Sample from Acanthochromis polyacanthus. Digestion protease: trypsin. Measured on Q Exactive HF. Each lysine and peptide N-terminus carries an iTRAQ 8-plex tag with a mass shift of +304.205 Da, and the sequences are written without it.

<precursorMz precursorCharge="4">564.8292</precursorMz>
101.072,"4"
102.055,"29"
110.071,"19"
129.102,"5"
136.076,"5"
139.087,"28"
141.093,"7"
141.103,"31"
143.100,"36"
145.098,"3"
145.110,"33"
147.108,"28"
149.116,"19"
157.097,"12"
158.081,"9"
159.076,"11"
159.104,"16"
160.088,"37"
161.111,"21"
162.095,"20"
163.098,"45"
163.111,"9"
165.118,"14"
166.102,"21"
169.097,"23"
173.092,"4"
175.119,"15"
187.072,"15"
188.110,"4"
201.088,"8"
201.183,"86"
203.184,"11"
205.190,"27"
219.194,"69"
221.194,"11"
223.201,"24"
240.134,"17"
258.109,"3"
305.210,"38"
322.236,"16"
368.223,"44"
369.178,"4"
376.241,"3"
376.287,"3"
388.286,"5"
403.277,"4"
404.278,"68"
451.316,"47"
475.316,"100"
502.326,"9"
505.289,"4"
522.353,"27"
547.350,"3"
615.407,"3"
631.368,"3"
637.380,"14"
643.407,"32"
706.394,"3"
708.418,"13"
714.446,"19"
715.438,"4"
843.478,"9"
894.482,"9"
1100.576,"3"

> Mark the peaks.
imm. E 102.055; int. APA 240.134; int. GEA 258.109; cleaved tag 305.210; int. PAAE 369.178; a1 376.287; b1 404.278; y1 451.316; b2 475.316; y2 522.353; a4 615.407; y3 637.380; b4 643.407; y4 708.418; b5 714.446; b6 843.478; y6 894.482

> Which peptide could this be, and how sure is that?
1. VAPAAESKGEADAK (prob. 0.99)

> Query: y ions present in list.
y1, y2, y3, y4 and y6.

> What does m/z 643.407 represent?
The peak at m/z 643.407 is assigned to b4, which represents the first 4 residues (VAPA), charge 1+.

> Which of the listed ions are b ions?
b1, b2, b4, b5 and b6.

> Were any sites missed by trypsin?
1 missed: after K8.